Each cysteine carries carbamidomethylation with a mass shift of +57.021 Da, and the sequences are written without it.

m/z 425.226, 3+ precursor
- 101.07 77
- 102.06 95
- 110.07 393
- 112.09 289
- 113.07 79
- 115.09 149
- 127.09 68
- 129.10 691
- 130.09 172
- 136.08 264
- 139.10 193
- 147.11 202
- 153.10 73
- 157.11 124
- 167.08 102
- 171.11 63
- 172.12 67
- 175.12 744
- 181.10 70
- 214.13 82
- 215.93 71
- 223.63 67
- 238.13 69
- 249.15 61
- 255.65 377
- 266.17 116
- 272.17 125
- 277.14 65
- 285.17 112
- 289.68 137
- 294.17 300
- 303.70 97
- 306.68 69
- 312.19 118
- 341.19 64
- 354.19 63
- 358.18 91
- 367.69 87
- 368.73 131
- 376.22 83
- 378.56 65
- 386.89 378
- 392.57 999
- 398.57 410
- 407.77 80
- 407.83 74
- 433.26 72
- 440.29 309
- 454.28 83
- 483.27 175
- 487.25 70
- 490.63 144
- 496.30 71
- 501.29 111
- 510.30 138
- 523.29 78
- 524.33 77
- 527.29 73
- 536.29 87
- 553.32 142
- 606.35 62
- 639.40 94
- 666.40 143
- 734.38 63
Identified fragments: 175.12 y_1, 553.32 y_4, 666.40 y_5, 157.11 b_2^2, 214.13 b_3^2, 294.17 y_2-H2O, 536.29 y_4-NH3, 255.65 b_4-H3PO4^2, 312.19 b_5-H3PO4^2, 376.22 b_6-H3PO4^2, 501.29 b_8-H3PO4^2, 392.57 precursor-H3PO4^3, 101.07 Imm-Q, 110.07 Imm-H, 112.09 Imm-R-NH3
Call: RRNT(+79.97)LQLHR (confidence 99%)
Elemental formula: C49H89N22O16P
Monoisotopic mass: 1272.6565 Da
Intensity explained: 40%
Cleavages seen: 5 of 8
From protein: Large ribosomal subunit protein eL15 (RPL15, P61313)
Position in protein: 194-202
Organism: Homo sapiens
Measured neutral mass: 1272.656 Da

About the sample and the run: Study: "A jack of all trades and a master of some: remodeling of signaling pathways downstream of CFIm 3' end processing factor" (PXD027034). The sample comes from Homo sapiens. The sample: material: cultured cells (cell line). The spectra were recorded on Q Exactive HF.